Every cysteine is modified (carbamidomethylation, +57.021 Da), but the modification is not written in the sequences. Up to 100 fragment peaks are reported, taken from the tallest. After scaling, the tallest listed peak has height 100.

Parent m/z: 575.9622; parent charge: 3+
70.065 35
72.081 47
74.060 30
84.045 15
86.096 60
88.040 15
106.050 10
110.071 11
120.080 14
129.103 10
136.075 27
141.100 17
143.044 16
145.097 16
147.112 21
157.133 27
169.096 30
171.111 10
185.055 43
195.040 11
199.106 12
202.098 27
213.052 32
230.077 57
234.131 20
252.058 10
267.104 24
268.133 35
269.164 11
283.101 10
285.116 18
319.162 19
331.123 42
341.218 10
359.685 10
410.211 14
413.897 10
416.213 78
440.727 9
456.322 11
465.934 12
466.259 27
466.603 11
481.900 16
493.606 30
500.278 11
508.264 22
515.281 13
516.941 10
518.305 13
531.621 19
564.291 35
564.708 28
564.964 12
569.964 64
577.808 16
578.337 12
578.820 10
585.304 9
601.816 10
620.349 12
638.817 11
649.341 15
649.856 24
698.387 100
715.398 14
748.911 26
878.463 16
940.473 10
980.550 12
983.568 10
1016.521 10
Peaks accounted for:
147.112 y1
74.060 y1(2+)
319.162 y3
416.213 y4
515.281 y5
715.398 y7
878.463 y8
508.264 y9(2+)
649.856 y12(2+)
698.387 y13(2+)
748.911 y14(2+)
230.077 b2
331.123 b3
129.103 y1-H2O
213.052 b2-NH3
88.040 a1
569.964 precursor-H2O(3+)
169.096 int(PA)
171.111 int(AV)
199.106 int(TP)
518.305 int(PAVIH)
70.065 immonium P
72.081 immonium V
86.096 immonium L/I
110.071 immonium H
136.075 immonium Y
Plausible peptides:
* DNTPAVIHYSIVPGDK 0.99
PTMs: none | Precursor error: -5.0 ppm | Bonds covered: 10 of 15 | Stretches of unproven order: D1-N2, A5-I7, S10-I11, G14-D15

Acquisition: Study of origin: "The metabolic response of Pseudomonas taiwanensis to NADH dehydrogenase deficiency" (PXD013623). Species sampled: Pseudomonas taiwanensis. Sample details: strain: VLB120; material: cells. Digestion of the proteins employed trypsin. Instrument for these spectra: 6550 iFunnel Q-TOF LC/MS.